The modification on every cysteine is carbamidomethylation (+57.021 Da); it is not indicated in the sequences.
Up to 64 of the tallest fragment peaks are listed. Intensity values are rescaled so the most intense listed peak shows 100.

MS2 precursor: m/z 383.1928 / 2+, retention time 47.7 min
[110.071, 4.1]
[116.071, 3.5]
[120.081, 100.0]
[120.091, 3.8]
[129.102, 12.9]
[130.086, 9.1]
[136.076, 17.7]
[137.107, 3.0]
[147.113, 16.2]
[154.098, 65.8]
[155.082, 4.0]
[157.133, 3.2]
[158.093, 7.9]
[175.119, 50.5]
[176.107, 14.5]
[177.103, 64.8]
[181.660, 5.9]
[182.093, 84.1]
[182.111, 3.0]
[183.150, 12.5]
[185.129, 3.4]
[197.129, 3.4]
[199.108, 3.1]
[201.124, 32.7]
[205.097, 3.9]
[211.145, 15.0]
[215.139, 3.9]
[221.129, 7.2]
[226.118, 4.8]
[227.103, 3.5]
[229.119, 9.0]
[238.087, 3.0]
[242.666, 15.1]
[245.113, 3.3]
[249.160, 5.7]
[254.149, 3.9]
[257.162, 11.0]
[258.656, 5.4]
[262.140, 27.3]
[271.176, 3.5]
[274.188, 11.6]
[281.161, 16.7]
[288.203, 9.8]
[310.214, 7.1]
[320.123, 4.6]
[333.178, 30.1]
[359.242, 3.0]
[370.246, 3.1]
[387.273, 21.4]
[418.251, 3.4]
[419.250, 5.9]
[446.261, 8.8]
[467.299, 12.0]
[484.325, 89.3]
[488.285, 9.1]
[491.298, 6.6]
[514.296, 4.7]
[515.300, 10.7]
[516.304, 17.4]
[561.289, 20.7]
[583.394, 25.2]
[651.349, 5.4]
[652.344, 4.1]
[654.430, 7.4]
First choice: GFDIADK
Assignment confidence: 0.99
Next best: n/a
Calculated mass: 764.3705 Da; Explained intensity: 30%; Backbone bonds with an ion: 5 of 6; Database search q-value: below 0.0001; Protein: Probable DNA polymerase III subunit delta (holA, P71730); Protein positions: 199-205; Order not shown by the fragments: G1-F2
Peak annotations:
120.081,F immonium
129.102,y1-H2O
130.086,y1-NH3
147.113,y1
177.103,a2
205.097,b2
245.113,y2-NH3
262.140,y2
320.123,b3
333.178,y3
446.261,y4
561.289,y5

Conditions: The sample analysed here came from Mycobacterium tuberculosis H37Rv. Proteins were proteolysed with trypsin. Acquisition instrument: Orbitrap Eclipse.